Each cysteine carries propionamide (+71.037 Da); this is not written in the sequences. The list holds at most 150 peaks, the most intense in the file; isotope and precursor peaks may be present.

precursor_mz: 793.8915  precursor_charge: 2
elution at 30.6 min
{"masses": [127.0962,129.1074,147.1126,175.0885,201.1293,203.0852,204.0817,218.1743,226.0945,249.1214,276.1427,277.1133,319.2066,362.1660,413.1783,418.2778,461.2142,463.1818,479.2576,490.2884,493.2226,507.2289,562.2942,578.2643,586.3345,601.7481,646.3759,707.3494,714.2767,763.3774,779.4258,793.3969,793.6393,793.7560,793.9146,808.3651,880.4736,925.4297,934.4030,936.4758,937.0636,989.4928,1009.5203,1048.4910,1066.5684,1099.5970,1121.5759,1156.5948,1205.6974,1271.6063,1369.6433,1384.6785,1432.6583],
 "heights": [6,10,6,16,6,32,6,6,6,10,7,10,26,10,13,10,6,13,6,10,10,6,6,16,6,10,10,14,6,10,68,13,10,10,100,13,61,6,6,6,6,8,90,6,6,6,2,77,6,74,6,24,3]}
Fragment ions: 147.1126 y1, 779.4258 y7, 880.4736 y8, 1009.5203 y9, 1156.5948 y10, 1271.6063 y11, 1384.6785 y12, 203.0852 b2, 578.2643 b5, 808.3651 b7, 1369.6433 b12, 413.1783 b4-H2O, 175.0885 a2, 507.2289 int. MLDF
Suggested sequence: AMLDFETPTYVTAK
Posterior probability: 99%
Other contenders: nothing close
Molecular formula: C72H111N15O23S; Error: -0.8 ppm; Explained intensity: 55%; Bond coverage: 8 of 13; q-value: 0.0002; Neutral mass: 1585.768 Da

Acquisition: Derived from Dicentrarchus labrax. The study tests how high pressure processing (600 MPa, 25 °C, 5 min) affects the quality and shelf life of European sea bass fillets stored at 2 °C, compared with unprocessed control fillets. Label-free SWATH-MS proteomics was run on pooled myofibrillar and sarcoplasmic protein extracts from control and processed fillets after short-term and long-term storage. Sample conditions: run type: pooled QC. The peptides come from proteins digested with trypsin. Which instrument? TripleTOF 5600.